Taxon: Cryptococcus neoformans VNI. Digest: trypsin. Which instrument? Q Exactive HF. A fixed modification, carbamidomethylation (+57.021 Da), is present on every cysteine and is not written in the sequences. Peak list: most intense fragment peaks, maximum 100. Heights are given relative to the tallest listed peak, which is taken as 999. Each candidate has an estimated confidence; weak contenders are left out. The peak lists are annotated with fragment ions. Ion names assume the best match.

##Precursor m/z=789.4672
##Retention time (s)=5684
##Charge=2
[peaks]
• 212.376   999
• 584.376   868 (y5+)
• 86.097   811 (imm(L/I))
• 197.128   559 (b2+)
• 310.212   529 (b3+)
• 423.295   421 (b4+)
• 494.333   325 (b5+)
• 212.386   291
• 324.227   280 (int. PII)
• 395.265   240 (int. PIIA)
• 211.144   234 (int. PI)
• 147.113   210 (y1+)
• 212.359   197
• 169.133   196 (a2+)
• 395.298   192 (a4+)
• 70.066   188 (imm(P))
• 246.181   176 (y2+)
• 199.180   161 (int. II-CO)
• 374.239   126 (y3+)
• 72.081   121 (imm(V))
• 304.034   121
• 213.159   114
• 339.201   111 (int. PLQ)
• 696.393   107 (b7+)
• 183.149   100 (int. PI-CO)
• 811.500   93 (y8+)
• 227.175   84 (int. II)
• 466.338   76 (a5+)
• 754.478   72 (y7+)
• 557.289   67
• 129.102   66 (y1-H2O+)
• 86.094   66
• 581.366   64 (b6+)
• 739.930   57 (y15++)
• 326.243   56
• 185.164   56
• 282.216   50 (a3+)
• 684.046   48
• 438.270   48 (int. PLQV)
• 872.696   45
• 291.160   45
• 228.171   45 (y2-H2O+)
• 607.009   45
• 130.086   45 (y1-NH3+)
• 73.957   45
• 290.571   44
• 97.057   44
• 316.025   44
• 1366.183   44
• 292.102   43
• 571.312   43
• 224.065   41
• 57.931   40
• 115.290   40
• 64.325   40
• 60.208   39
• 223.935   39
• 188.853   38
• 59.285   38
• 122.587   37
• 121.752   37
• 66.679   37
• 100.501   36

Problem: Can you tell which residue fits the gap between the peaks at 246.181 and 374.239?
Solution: Observed difference: 128.058. Matching residue: glutamine (Q). Residue mass: 128.059.

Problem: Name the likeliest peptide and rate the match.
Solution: VPIIASDAGGIPLQVK, confident, 99%